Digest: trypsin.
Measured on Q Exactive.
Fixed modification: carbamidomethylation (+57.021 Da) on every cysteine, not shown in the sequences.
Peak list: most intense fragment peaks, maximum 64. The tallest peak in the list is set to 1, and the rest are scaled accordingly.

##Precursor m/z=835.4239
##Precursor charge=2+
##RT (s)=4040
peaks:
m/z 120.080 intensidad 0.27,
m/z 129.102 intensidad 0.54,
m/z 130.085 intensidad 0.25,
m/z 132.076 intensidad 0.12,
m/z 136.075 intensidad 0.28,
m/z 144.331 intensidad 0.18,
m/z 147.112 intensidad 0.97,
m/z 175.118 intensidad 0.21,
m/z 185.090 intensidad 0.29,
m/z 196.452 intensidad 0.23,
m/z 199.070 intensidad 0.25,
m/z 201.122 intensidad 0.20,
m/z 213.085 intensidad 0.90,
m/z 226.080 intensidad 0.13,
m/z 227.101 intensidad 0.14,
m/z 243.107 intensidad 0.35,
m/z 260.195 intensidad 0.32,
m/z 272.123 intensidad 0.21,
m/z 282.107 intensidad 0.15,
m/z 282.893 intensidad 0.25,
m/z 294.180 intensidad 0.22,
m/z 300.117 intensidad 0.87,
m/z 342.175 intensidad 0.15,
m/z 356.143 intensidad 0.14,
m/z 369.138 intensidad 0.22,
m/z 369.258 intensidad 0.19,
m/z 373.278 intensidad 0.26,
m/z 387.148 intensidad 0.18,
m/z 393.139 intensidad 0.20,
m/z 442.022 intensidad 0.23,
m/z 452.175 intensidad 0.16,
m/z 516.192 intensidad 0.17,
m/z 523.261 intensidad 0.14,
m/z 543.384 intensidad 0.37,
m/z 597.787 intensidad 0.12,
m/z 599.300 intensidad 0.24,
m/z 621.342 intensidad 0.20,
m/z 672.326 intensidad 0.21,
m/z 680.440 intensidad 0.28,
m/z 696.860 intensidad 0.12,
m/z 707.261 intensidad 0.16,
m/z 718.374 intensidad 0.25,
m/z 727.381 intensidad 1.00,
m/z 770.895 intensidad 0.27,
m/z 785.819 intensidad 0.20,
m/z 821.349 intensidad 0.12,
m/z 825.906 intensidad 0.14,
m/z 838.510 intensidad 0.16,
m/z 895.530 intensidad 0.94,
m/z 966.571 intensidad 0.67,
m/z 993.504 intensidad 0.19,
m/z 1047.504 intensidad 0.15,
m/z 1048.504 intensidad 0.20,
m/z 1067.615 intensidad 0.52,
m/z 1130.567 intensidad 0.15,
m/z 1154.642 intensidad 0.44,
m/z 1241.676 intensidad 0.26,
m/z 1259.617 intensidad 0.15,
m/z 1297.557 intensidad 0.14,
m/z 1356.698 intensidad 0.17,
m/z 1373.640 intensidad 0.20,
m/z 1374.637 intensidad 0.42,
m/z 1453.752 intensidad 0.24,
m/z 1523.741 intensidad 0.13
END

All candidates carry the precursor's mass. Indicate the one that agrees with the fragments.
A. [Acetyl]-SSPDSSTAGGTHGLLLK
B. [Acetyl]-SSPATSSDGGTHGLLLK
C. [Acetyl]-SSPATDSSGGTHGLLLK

A - [Acetyl]-SSPDSSTAGGTHGLLLK. A count of matched b and y ions gives 18 for A, 13 for B and 13 for C.

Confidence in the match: confident, 99%
Peak assignments: 727.381 = y15^2 | 147.112 = y1 | 895.530 = y9 | 213.085 = internal PD | 300.117 = internal SPD | 966.571 = y10 | 129.102 = y1-H2O | 1067.615 = y11 | 1154.642 = y12 | 543.384 = y5 | 260.195 = y2 | 185.090 = internal SP | 680.440 = y6 | 770.895 = y16^2 | 373.278 = y3 | 1241.676 = y13 | 199.070 = b2-H2O | 718.374 = y15-H2O^2 | 130.085 = y1-NH3 | 1453.752 = y15 | 621.342 = y13^2 | 387.148 = internal SPDS | 516.192 = b5 | 1356.698 = y14 | 838.510 = y8 | 282.107 = internal SPD-H2O | 1297.557 = b14